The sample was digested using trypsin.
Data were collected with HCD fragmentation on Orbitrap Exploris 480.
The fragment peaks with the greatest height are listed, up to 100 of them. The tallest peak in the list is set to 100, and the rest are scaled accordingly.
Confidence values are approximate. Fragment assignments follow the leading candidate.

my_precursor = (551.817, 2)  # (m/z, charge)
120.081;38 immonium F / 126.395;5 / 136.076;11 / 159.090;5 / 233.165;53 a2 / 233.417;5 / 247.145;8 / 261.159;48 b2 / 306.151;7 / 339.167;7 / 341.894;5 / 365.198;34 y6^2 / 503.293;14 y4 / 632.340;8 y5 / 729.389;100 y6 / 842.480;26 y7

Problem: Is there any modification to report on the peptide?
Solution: Nope.

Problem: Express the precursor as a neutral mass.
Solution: With 1.00728 as the proton mass, (m/z − 1.00728) × 2 = 1101.619 Da.

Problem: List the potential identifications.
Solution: FLLPESQIR [almost certain, 99%]

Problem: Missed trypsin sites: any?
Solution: No, none.

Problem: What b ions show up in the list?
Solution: b2.